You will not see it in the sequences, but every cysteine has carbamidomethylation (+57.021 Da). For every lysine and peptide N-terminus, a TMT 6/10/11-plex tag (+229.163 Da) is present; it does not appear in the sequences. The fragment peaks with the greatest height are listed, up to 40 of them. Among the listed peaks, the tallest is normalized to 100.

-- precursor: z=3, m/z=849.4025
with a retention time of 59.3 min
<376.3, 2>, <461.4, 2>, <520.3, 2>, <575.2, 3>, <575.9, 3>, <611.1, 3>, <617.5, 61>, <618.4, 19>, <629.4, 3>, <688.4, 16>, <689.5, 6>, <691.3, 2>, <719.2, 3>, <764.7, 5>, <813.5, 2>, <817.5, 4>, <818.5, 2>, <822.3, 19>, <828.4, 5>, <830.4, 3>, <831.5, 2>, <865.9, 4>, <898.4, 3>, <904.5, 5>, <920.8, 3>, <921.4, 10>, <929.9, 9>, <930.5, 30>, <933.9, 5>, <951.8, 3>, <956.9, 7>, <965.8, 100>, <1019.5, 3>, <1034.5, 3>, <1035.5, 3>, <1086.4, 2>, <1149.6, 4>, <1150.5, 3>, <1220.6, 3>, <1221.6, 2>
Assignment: YVHYEIDACM[Oxidation]DSEAPGSK
How sure: 0.99
Other contenders: nothing close
PTMs: oxidation on M10
Chemical formula: C104[13C]8H170N24[15N]2O37S2
Precursor mass error: -0.5 ppm
Intensity explained: 75%
Neutral mass: 2545.186 Da
Fragment annotation:
376.3 y1
520.3 y3
617.5 y4
618.4 y4 M+1
629.4 b3
688.4 y5
689.5 y5 M+1
817.5 y6
818.5 y6 M+1
822.3 b11^2
904.5 y7
921.4 b5
929.9 b13^2
965.8 b14^2
1019.5 y8
1034.5 b6
1149.6 b7
1150.5 b7 M+1
1220.6 b8
1221.6 b8 M+1

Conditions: In terms of species, the sample is from Homo sapiens. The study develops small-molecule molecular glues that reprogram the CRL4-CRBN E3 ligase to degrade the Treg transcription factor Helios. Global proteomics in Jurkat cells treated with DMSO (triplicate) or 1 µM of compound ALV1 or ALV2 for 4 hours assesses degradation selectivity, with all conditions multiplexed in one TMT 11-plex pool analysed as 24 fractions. Experimental condition: run type: fraction series; strain: Jurkat; material: cells; health: T-cell acute lymphoblastic leukemia cell line; time: 4 hours; tmt channels: vehicle (DMSO) x3, ALV1 1 µM, ALV2 1 µM; fraction: 5. Proteolysis: trypsin. Spectra from Orbitrap Fusion Lumos, fragmentation method CID. MS2 resolution: low (0.5 m/z tolerance).